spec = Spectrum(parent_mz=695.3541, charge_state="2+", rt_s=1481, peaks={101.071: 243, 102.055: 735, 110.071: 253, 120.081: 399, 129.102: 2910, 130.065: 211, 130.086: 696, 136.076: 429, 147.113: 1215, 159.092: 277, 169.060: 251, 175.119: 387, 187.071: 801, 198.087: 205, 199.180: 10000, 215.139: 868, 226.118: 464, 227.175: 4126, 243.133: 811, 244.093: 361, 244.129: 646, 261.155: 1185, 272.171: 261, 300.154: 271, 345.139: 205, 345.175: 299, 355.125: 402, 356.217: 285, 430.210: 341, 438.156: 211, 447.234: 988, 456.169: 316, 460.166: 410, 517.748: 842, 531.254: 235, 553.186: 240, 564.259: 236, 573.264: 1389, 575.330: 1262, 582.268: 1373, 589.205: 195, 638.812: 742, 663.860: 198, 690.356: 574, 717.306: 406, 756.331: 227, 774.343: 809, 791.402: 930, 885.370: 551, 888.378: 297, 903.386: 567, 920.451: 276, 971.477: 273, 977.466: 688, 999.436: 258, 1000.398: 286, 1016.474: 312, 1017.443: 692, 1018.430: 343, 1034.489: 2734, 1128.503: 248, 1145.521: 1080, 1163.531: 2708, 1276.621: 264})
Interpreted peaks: 147.113 = y1 | 261.155 = y2 | 447.234 = y3 | 575.330 = y4 | 690.356 = y5 | 791.402 = y6 | 920.451 = y7 | 977.466 = y8 | 1034.489 = y9 | 517.748 = y9^2+ | 1163.531 = y10 | 582.268 = y10^2+ | 1276.621 = y11 | 638.812 = y11^2+ | 227.175 = b2 | 356.217 = b3 | 129.102 = y1-H2O | 130.086 = y1-NH3 | 244.129 = y2-NH3 | 430.210 = y3-NH3 | 1016.474 = y9-H2O | 1145.521 = y10-H2O | 573.264 = y10-H2O^2+ | 199.180 = a2 | 169.060 = internal EG-H2O | 187.071 = internal EG | 215.139 = internal LE-CO | 243.133 = internal LE | 244.093 = internal EGG | 300.154 = internal LEG | 345.139 = internal GGET | 345.175 = internal TDK | 531.254 = internal TDKW | 102.055 = E immonium | 159.092 = W immonium
Best match: LLEGGETDKWNK
Confidence: 0.99
Not ruled out: nothing close
Mods: none; Molecular formula: C61H96N16O21; Monoisotopic mass: 1388.6936 Da; Error: +0.0 ppm; Share of listed intensity explained: 81%; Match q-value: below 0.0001; Species: Phaeodactylum tricornutum; Stretches of unproven order: none

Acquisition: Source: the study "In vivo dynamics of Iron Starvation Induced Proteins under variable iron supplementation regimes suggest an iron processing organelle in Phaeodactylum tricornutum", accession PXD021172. In terms of species, the sample is from Phaeodactylum tricornutum. The protein sample was treated with trypsin for digestion. Mass spectrometer: Q Exactive Plus.